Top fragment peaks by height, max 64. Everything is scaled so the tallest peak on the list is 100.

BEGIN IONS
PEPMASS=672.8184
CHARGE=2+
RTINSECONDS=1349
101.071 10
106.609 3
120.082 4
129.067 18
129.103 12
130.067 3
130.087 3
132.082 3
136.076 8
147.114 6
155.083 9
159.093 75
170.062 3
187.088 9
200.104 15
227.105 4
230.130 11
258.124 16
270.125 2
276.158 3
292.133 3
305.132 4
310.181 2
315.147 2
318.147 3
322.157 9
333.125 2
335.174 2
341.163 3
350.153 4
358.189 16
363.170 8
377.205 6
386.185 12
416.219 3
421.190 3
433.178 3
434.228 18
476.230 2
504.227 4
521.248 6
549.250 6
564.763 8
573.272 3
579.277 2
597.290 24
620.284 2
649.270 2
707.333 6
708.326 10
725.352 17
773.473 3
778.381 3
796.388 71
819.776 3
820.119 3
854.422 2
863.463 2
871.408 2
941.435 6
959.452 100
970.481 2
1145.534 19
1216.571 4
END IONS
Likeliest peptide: GAAWYAQYGTEK, 0.99
Modified residues: none; Calculated mass: 1343.6146 Da; Bonds covered: 10 of 11; Taxon: Acididesulfobacillus acetoxydans; Observed mass: 1343.622 Da
Matched peaks:
m/z 147.114: y1
m/z 276.158: y2
m/z 377.205: y3
m/z 434.228: y4
m/z 597.290: y5
m/z 725.352: y6
m/z 796.388: y7
m/z 959.452: y8
m/z 1145.534: y9
m/z 573.272: y9 2+
m/z 1216.571: y10
m/z 129.067: b2
m/z 200.104: b3
m/z 386.185: b4
m/z 549.250: b5
m/z 620.284: b6
m/z 129.103: y1-H2O
m/z 130.087: y1-NH3
m/z 416.219: y4-H2O
m/z 579.277: y5-H2O
m/z 708.326: y6-NH3
m/z 778.381: y7-H2O
m/z 941.435: y8-H2O
m/z 564.763: y9-NH3 2+
m/z 101.071: a2
m/z 358.189: a4
m/z 230.130: int(AW-CO)
m/z 258.124: int(AW)
m/z 292.133: int(QY)
m/z 322.157: int(WY-CO)
m/z 350.153: int(WY)
m/z 363.170: int(YAQ)
m/z 421.190: int(AWY)
m/z 136.076: imm. Y
m/z 159.093: imm. W

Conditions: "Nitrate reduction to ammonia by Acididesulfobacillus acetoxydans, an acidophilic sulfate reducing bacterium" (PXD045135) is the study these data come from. The material is from Acididesulfobacillus acetoxydans. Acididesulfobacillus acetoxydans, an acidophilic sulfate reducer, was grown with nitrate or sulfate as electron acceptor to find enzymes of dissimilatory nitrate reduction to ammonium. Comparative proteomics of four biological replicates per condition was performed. Sample details: strain: DSM 29876; material: cells; medium: anoxic basal medium with glycerol and yeast extract; time: mid-exponential phase; treatment: nitrate as electron acceptor (20 mM nitrate). The proteins were cleaved with trypsin. Fragmentation: HCD; instrument: Orbitrap Exploris 480.